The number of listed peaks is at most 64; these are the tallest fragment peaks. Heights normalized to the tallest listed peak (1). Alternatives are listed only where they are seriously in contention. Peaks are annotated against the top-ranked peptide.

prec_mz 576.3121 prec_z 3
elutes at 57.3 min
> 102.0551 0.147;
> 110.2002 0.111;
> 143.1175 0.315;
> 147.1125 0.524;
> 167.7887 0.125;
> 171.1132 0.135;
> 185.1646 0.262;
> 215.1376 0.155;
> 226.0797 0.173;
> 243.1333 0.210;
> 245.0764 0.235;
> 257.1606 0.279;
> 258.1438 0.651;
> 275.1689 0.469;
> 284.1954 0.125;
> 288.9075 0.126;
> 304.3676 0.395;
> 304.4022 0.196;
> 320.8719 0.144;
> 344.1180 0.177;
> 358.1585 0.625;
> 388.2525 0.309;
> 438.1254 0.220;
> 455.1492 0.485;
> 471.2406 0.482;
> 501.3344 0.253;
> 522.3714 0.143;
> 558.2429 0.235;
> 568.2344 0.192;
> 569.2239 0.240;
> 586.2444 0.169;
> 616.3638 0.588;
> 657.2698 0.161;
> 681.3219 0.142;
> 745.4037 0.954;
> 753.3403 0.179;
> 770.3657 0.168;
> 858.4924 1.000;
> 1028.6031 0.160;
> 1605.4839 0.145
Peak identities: [(147.1125, "y1"), (275.1689, "y2"), (388.2525, "y3"), (501.3344, "y4"), (616.3638, "y5"), (745.4037, "y6"), (858.4924, "y7"), (1028.6031, "y9"), (586.2444, "b6"), (770.3657, "b8"), (257.1606, "y2-H2O"), (258.1438, "y2-NH3"), (226.0797, "b2-H2O"), (455.1492, "b5-H2O"), (568.2344, "b6-H2O"), (569.2239, "b6-NH3"), (681.3219, "b7-H2O"), (753.3403, "b8-NH3"), (102.0551, "a1"), (143.1175, "int(GI-CO)"), (171.1132, "int(GI)"), (215.1376, "int(LE-CO)"), (243.1333, "int(LE)"), (245.0764, "int(ED)"), (284.1954, "int(GII)"), (344.1180, "int(NDGG)"), (358.1585, "int(LED)"), (471.2406, "int(LEDL)")]
Interpretation: ENDGGIIAVLEDLLQK 99%
Chemical formula: C75H127N19O27
Error: -0.2 ppm
Intensity explained: 81%
Bond coverage: 10 of 15
Precursor neutral mass: 1725.914 Da

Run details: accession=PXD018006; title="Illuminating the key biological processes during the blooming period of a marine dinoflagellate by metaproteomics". In terms of species, the sample is from Prorocentrum donghaiense. Experimental condition: material: cells (field phytoplankton); setting: coastal sea, dinoflagellate bloom area; extract: tryptic peptides, high-pH reversed-phase fraction. The enzyme used for digestion was trypsin. The instrument was Q Exactive HF, and the fragmentation method was HCD.